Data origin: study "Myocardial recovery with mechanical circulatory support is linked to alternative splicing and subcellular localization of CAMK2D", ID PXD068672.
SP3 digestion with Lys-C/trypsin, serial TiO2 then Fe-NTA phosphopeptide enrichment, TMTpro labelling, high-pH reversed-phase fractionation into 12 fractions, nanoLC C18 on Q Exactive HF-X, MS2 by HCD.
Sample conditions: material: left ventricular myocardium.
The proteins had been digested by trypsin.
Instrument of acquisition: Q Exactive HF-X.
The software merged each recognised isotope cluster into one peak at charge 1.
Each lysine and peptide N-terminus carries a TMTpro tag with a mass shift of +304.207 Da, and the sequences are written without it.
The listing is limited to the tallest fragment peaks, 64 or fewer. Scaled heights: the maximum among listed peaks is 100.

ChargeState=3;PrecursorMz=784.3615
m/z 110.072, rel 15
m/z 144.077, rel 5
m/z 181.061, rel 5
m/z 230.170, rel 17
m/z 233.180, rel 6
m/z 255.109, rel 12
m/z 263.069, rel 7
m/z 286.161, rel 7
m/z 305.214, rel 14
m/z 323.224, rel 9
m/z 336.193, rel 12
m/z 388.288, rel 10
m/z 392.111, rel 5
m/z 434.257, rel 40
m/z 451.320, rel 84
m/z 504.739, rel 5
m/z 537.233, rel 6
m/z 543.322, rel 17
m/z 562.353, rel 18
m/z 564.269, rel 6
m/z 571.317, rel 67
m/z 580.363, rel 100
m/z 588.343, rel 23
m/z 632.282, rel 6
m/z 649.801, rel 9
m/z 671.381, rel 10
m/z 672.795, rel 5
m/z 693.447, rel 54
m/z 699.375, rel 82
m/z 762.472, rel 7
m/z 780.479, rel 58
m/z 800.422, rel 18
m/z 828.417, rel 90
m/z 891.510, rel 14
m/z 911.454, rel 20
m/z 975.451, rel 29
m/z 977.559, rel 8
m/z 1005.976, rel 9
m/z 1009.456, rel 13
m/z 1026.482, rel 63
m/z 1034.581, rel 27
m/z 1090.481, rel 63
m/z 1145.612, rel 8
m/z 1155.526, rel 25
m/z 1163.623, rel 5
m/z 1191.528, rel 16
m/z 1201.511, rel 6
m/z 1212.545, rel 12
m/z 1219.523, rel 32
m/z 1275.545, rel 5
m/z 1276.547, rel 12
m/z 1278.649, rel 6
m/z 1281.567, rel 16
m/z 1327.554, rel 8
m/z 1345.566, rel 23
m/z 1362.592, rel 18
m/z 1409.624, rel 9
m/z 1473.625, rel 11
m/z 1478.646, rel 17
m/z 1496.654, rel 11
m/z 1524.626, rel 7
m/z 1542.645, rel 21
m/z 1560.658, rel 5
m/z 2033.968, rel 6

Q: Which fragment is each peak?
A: 451.320 -> y1 +K | 580.363 -> y2 +E | 693.447 -> y3 +L | 780.479 -> y4 +S | 434.257 -> b1 +E | 571.317 -> b2 +H | 286.161 -> b2++ | 699.375 -> b3 +Q | 828.417 -> b4 +E | 975.451 -> b5 +M(+15.99) | 1090.481 -> b6 +D | 1219.523 -> b7 +E | 1276.547 -> b8 +G | 562.353 -> y2-H2O | 762.472 -> y4-H2O | 891.510 -> y5-NH3 | 977.559 -> y6-H3PO4 | 1034.581 -> y7-H3PO4 | 1163.623 -> y8-H3PO4 | 1278.649 -> y9-H3PO4 | 911.454 -> b5-CH4SO | 1026.482 -> b6-CH4SO | 537.233 -> b6-NH3++ | 1155.526 -> b7-CH4SO | 1201.511 -> b7-H2O | 1212.545 -> b8-CH4SO | 1345.566 -> b9-H3PO4 | 1473.625 -> b10-H3PO4 | 1560.658 -> b11-H3PO4 | 543.322 -> a2 | 671.381 -> a3 | 800.422 -> a4 | 1191.528 -> a7 | 263.069 -> internal M(+15.99)D | 392.111 -> internal EM(+15.99)D | 110.072 -> immonium H | 305.214 -> tag ion

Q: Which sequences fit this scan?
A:
1) EHQEM(+15.99)DEGS(+79.97)QSLEK: 0.99

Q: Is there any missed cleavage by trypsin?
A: None present.